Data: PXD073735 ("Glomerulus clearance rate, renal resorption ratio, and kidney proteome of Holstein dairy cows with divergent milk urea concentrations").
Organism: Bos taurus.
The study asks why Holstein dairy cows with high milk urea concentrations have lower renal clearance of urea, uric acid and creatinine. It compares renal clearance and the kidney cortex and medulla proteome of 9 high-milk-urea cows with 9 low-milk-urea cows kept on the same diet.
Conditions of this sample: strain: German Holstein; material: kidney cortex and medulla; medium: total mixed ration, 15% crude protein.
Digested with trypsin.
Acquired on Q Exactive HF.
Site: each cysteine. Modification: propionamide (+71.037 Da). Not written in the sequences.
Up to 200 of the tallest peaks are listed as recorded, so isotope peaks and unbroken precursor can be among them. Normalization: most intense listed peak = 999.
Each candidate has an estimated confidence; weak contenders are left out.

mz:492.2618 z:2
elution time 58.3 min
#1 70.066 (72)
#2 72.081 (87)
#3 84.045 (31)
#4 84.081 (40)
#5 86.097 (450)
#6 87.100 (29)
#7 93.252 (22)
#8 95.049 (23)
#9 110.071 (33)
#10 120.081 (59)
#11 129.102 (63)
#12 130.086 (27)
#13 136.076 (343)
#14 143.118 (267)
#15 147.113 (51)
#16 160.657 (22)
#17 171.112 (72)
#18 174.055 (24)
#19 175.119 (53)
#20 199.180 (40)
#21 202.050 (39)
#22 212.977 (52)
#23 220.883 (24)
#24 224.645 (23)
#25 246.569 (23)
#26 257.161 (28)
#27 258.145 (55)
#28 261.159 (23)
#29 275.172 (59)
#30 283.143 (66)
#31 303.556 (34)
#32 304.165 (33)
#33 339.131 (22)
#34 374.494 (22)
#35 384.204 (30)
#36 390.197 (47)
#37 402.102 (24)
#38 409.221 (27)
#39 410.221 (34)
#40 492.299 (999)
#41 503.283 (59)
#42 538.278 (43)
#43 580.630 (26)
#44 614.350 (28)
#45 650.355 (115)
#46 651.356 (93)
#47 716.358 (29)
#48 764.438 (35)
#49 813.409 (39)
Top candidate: GLYFLDQK
Confidence in the match: very high, 99%
Elemental formula: C47H70N10O13
Monoisotopic mass: 982.5124 Da
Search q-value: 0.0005
Source protein: Unconventional myosin-VIIb (MYO7B, A0AAA9T0J5)
Species: Bos taurus
Observed mass: 982.509 Da
Fragment matches:
y(1) +K: 147.113
y(2) +Q: 275.172
y(3) +D: 390.197
y(4) +L: 503.283
y(5) +F: 650.355
y(6) +Y: 813.409
b(2) +GL: 171.112
y(1)-H2O: 129.102
y(1)-NH3: 130.086
y(2)-H2O: 257.161
y(2)-NH3: 258.145
a(2): 143.118
int. FL: 261.159
imm. Q-NH3: 84.045
imm. K-NH3: 84.081
imm. L/I: 86.097
imm. F: 120.081
imm. Y: 136.076
imm. L/I iso1: 87.100
y(5) iso1: 651.356